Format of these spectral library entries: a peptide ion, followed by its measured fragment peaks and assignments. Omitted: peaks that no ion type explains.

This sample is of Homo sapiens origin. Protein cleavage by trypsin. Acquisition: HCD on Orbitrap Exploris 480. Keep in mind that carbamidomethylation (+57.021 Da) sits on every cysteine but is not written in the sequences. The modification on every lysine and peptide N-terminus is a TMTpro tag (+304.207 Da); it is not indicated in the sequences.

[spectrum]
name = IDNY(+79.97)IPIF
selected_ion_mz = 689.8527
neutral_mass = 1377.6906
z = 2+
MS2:
peak 120.081 9 = F immonium,
peak 136.075 6 = Y immonium,
peak 166.086 3 = y1,
peak 183.149 99 = internal IP-CO,
peak 211.144 38 = internal IP,
peak 216.042 27 = Y(ph) immonium,
peak 279.170 10 = y2,
peak 305.214 3 = whole tag,
peak 358.080 2 = internal NY(+79.97),
peak 376.223 17 = y3,
peak 390.303 3 = a1,
peak 418.298 15 = b1,
peak 533.325 15 = b2,
peak 629.358 5 = b3-H2O,
peak 647.367 54 = b3,
peak 862.401 19 = a4,
peak 872.385 4 = b4-H2O,
peak 890.396 100 = b4,
peak 975.485 19 = a5,
peak 1003.480 42 = b5
Reliability: 99%

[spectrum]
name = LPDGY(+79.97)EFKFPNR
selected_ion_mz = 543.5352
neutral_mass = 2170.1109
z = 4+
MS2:
peak 102.055 11 = E immonium,
peak 120.081 77 = F immonium,
peak 158.092 6 = y1-NH3,
peak 175.119 12 = y1,
peak 193.611 6 = y3²⁺,
peak 216.042 36 = Y(ph) immonium,
peak 272.136 9 = y2-NH3,
peak 289.162 7 = y2,
peak 305.215 35 = whole tag,
peak 369.188 5 = y3-NH3,
peak 386.215 51 = y3,
peak 390.304 24 = a1,
peak 418.299 100 = b1,
peak 430.100 6 = internal GY(+79.97)E,
peak 483.296 7 = y5²⁺,
peak 533.283 26 = y4,
peak 556.832 10 = y6²⁺,
peak 630.377 8 = b3,
peak 687.399 8 = b4,
peak 771.377 10 = y9²⁺,
peak 819.924 4 = b8²⁺,
peak 1041.460 6 = b6-H2O,
peak 1042.464 6 = b6-H2O+i
Reliability: 99%